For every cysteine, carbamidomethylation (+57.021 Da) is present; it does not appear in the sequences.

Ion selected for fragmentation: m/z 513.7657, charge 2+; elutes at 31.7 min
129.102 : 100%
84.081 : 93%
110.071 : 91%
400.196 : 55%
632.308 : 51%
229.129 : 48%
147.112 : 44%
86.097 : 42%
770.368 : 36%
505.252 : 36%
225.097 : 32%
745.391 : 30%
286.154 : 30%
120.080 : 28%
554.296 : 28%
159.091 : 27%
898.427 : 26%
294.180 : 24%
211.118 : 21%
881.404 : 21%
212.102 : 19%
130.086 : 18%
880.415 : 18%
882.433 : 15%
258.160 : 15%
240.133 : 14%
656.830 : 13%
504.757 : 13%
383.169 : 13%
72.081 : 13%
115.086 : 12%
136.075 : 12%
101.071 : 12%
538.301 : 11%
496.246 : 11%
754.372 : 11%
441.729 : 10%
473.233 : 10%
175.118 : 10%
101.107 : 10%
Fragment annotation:
- 147.112: y1 +K
- 294.180: y2 +F
- 554.296: y4 +P[Oxidation]F
- 770.368: y6 +SE
- 898.427: y7 +Q
- 473.233: b4
- 880.415: b7 +P[Oxidation]FF
- 129.102: y1-H2O
- 130.086: y1-NH3
- 881.404: y7-NH3
- 240.133: b2-NH3
- 101.107: a1
- 504.757: parent-H2O++
- 505.252: parent-NH3++
- 84.081: imm K-NH3
- 101.071: imm Q
- 120.080: imm F
Leading candidate: KQSEP[Oxidation]FFK
Confidence: 75%
Other candidates: something else (25%)
Measured neutral mass: 1025.517 Da

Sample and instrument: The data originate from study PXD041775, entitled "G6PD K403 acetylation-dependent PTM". The analysed material came from Homo sapiens. Recorded for this sample: strain: HEK293T; material: immunoprecipitated Flag-tagged G6PD (gel band); extract: anti-Flag immunoprecipitation, in-gel tryptic digest. The digest was prepared with trypsin. Acquired on Q Exactive with HCD.